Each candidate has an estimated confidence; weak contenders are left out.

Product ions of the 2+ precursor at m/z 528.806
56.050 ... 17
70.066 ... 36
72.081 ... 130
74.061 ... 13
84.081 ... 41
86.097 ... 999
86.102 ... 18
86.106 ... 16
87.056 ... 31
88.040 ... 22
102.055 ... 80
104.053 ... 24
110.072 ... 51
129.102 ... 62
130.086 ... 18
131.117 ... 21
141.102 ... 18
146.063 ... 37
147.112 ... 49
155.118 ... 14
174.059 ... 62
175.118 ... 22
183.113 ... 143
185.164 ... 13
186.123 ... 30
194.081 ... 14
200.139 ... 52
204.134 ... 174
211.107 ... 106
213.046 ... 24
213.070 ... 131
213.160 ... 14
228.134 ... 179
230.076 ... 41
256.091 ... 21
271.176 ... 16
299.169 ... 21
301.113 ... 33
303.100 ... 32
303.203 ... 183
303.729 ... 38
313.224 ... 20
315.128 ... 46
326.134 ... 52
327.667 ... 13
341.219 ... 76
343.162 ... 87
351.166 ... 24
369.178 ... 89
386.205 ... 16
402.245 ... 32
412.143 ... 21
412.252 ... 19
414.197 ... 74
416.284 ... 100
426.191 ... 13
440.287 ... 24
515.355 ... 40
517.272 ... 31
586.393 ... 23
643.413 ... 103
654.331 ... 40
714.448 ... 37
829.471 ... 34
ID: LNDAGAVIVGK
Reliability: 99%
Elemental formula: C46H81N13O15
Calculated monoisotopic mass: 1055.5975 Da
Intensity explained: 71%
Backbone bonds with an ion: 9 of 10
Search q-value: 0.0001
Protein match: Glutamyl-tRNA(Gln) amidotransferase subunit A (gatA, A0ABM9MRG3)
Taxon: Fructobacillus tropaeoli
Order taken from the database: L1-N2
Annotated peaks:
  147.112 y1 +K
  204.134 y2 +G
  303.203 y3 +V
  416.284 y4 +I
  515.355 y5 +V
  586.393 y6 +A
  643.413 y7 +G
  714.448 y8 +A
  829.471 y9 +D
  228.134 b2 +LN
  343.162 b3 +D
  414.197 b4 +A
  129.102 y1-H2O
  130.086 y1-NH3
  186.123 y2-H2O
  211.107 b2-NH3
  326.134 b3-NH3
  200.139 a2
  386.205 a4
  185.164 int(VI-CO)
  213.160 int(VI)
  230.076 int(ND)
  299.169 int(AGAV)
  301.113 int(NDA)
  315.128 int(DAGA)
  341.219 int(GAVI)
  72.081 imm(V)
  84.081 imm(K-NH3)
  86.097 imm(L/I)
  87.056 imm(N)
  88.040 imm(D)

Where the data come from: The sample was prepared from Fructobacillus tropaeoli. Sample conditions: strain: CRL 2034; material: cell-free extract; medium: MRSf; time: 24 h growth; extract: size-exclusion chromatography selenium peak fraction, trypsin digest. The proteins underwent trypsin digestion. The mass spectrometer used was Q Exactive HF, with HCD as the fragmentation method.